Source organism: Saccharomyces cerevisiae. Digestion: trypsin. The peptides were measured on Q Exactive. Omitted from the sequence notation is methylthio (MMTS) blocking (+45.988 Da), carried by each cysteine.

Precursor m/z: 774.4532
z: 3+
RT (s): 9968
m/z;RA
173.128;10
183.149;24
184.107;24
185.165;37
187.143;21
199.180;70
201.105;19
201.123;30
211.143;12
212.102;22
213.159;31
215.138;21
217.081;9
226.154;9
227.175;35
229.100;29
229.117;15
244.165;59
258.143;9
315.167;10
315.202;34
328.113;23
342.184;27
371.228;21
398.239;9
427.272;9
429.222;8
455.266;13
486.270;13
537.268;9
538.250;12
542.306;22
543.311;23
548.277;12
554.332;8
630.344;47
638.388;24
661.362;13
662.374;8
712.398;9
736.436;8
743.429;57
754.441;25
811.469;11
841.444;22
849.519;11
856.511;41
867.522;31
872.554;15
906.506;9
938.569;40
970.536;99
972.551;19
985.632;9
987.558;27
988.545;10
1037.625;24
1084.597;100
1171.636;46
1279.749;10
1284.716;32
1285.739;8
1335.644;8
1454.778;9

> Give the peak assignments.
244.165 [y2], 315.202 [y3], 543.311 [y5], 630.344 [y6], 743.429 [y7], 856.511 [y8], 987.558 [y9], 1084.597 [y10], 1171.636 [y11], 1284.716 [y12], 227.175 [b2], 371.228 [b4], 754.441 [b9], 867.522 [b10], 938.569 [b11], 1037.625 [b12], 226.154 [y2-18], 970.536 [y9-17], 736.436 [b9-18], 849.519 [b10-18], 199.180 [a2], 173.128 [int. IS-28], 185.165 [int. VL-28], 201.105 [int. PM-28], 201.123 [int. IS], 213.159 [int. VL], 217.081 [int. SE], 229.100 [int. PM], 229.117 [int. EV], 258.143 [int. ISG], 315.167 [int. SGLG], 342.184 [int. PML], 455.266 [int. PMLI]

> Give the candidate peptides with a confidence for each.
IISGLGVGGIAVLSPMLISEVAPK, 85%; alternatively IISGIGVGGIAVLSPMLISEVAPK, 15%